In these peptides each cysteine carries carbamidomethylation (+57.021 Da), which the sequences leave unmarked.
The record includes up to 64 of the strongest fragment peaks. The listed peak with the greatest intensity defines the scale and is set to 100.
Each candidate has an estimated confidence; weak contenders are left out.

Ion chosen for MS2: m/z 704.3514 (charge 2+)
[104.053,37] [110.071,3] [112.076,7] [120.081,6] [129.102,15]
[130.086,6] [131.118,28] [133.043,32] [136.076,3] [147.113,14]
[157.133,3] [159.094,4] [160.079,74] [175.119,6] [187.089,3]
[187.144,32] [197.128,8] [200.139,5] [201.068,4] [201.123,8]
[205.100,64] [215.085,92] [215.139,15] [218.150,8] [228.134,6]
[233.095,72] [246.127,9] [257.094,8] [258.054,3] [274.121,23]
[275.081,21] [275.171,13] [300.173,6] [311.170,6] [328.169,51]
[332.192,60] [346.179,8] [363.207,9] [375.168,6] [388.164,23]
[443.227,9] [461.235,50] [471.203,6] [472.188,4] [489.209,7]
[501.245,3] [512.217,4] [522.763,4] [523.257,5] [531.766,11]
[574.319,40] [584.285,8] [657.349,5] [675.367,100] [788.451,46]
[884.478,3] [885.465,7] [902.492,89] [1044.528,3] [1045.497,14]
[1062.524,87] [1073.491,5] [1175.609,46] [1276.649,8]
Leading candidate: MTLCNLTIEGGAK
Probability correct: 99%
Modifications: only the fixed ones; Molecular formula: C58H102N16O20S2; Theoretical neutral mass: 1406.6898 Da; Error: -1.1 ppm; Backbone bonds with an ion: 12 of 12; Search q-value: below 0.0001; Protein match: 3-isopropylmalate dehydratase large subunit (leuC, B8GY66); Protein positions: 220-232; Protein's organism: Caulobacter vibrioides; Order not shown by the fragments: none
Fragment annotation:
[104.053,37](Imm-M) [110.071,3](?) [112.076,7](?) [120.081,6](?) [129.102,15](y1-H2O)
[130.086,6](y1-NH3) [131.118,28](?) [133.043,32](Imm-C(cam)) [136.076,3](?) [147.113,14](y1)
[157.133,3](?) [159.094,4](?) [160.079,74](?) [175.119,6](?) [187.089,3](?)
[187.144,32](int TL-CO) [197.128,8](int TL-H2O) [200.139,5](y2-H2O) [201.068,4](?) [201.123,8](y2-NH3)
[205.100,64](a2) [215.085,92](b2-H2O) [215.139,15](int TL) [218.150,8](y2) [228.134,6](int NL)
[233.095,72](b2) [246.127,9](int LC-CO) [257.094,8](?) [258.054,3](?) [274.121,23](int LC)
[275.081,21](int CN) [275.171,13](y3) [300.173,6](?) [311.170,6](?) [328.169,51](b3-H2O)
[332.192,60](y4) [346.179,8](b3) [363.207,9](?) [375.168,6](int TLC) [388.164,23](int LCN)
[443.227,9](y5-H2O) [461.235,50](y5) [471.203,6](?) [472.188,4](?) [489.209,7](int TLCN)
[501.245,3](int LCNL) [512.217,4](?) [522.763,4](y10-H2O²⁺) [523.257,5](y10-NH3²⁺) [531.766,11](y10²⁺)
[574.319,40](y6) [584.285,8](?) [657.349,5](y7-H2O) [675.367,100](y7) [788.451,46](y8)
[884.478,3](y9-H2O) [885.465,7](y9-NH3) [902.492,89](y9) [1044.528,3](?) [1045.497,14](y10-NH3)
[1062.524,87](y10) [1073.491,5](?) [1175.609,46](y11) [1276.649,8](y12)

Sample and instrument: Sample origin: Caulobacter vibrioides. Sample conditions: strain: NA1000 derivative; material: cells; extract: anti-FLAG co-immunoprecipitation after formaldehyde crosslinking. Digested with trypsin. Fragment spectra were generated by HCD and measured on Q Exactive Plus.